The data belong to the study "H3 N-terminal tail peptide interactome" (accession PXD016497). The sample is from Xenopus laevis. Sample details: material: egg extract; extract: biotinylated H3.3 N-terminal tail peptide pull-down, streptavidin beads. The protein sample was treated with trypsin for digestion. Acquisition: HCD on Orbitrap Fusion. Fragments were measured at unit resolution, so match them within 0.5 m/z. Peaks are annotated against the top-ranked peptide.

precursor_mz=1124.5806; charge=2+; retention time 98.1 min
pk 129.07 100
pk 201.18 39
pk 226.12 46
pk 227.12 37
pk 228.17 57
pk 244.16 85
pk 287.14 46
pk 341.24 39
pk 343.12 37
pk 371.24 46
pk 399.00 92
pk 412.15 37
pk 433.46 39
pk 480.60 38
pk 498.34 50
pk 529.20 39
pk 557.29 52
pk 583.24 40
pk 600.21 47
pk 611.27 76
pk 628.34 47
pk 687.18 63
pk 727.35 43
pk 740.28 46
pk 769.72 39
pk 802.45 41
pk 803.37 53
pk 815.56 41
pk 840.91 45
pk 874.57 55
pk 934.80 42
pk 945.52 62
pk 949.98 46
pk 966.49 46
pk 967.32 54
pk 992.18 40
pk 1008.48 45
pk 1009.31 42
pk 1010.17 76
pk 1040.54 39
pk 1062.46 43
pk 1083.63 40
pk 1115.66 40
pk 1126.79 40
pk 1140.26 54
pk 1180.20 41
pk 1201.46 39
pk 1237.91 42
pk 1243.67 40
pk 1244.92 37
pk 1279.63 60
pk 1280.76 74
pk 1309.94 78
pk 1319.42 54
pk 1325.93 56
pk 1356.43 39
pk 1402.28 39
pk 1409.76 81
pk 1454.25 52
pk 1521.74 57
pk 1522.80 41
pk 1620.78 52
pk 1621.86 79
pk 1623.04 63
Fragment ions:
y1-H2O 129.07
b6-NH3 611.27
b6 628.34
b7 727.35
y8 966.49
y18++ 1010.17
b10 1040.54
prec-H2O++ 1115.66
y11 1279.63
y13 1521.74
y13 13C 1522.80
y14 1620.78
Sequences that fit:
  KTPMGIVLEALEQQEESFAK	90%
Mods: none; Formula: C99H162N24O33S; Calculated monoisotopic mass: 2247.1457 Da; Backbone bonds with an ion: 6 of 19; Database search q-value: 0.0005; Precursor neutral mass: 2247.147 Da